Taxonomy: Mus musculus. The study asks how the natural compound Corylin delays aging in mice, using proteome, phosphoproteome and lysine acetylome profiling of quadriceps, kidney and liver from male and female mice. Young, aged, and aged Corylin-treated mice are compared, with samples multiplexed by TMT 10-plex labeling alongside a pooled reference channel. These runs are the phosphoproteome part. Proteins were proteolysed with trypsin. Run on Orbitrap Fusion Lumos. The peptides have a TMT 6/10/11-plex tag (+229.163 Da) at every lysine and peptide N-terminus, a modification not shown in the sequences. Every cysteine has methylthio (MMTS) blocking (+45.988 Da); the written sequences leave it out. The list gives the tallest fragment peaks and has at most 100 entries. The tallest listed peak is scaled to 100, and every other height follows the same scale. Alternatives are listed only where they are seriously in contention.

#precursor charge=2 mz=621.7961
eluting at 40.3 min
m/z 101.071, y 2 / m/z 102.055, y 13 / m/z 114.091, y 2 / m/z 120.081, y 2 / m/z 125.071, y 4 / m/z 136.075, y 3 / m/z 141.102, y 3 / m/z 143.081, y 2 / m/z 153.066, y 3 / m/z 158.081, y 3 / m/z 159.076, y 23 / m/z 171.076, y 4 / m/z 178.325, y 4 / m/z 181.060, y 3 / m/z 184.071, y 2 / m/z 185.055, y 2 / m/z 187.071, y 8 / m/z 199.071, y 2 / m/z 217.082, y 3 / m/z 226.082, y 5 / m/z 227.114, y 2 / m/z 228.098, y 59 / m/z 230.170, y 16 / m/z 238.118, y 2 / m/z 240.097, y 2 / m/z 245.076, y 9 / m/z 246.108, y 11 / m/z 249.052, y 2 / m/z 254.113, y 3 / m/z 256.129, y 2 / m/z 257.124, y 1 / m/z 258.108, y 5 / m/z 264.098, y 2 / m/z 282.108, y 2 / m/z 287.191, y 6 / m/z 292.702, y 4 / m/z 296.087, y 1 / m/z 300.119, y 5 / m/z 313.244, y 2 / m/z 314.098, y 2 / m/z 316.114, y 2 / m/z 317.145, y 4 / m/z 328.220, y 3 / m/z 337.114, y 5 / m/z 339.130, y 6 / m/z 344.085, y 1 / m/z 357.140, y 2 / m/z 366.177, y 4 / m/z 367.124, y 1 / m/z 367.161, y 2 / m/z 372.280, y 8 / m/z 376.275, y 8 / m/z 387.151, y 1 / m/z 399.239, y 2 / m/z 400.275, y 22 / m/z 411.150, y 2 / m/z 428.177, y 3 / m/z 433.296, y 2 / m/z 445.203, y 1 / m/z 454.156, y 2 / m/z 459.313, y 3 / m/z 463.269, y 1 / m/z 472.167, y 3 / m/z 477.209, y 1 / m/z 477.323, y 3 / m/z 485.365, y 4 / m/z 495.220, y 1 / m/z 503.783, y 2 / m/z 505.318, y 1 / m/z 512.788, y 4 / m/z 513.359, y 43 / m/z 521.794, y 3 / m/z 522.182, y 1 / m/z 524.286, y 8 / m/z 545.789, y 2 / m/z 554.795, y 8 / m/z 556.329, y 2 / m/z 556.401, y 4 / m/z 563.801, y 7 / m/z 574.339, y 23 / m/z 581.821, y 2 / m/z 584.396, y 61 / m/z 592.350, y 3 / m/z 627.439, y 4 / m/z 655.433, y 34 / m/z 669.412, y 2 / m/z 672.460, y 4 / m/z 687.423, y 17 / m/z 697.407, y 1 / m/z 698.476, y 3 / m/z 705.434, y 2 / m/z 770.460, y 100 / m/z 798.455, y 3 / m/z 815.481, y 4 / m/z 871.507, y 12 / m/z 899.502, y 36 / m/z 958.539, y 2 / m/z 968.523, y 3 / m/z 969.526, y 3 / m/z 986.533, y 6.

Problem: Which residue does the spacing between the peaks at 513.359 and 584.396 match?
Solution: Difference 71.037, in line with alanine (A) (residue mass 71.037).

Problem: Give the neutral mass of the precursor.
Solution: Multiplying (m/z − 1.00728) by 2 gives a neutral mass of 1241.578 Da.

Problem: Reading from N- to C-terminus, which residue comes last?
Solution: Residue: glycine (G).

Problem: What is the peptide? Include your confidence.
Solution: GILAADEST(+79.97)G, 0.98

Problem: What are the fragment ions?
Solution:
344.085	y3
287.191	b1
400.275	b2
513.359	b3
584.396	b4
655.433	b5
770.460	b6
899.502	b7
986.533	b8
159.076	y2-H3PO4
246.108	y3-H3PO4
968.523	b8-H2O
372.280	a2
485.365	a3
556.401	a4
627.439	a5
871.507	a7
958.539	a8
143.081	internal AA
187.071	internal AD
199.071	internal ES-H2O
217.082	internal ES
245.076	internal DE
258.108	internal AAD
316.114	internal ADE
387.151	internal AADE
102.055	immonium E
230.170	whole tag
969.526	b8-H2O 13C

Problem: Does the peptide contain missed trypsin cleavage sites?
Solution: No, none.

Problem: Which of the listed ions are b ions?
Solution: b1, b2, b3, b4, b5, b6, b7 and b8.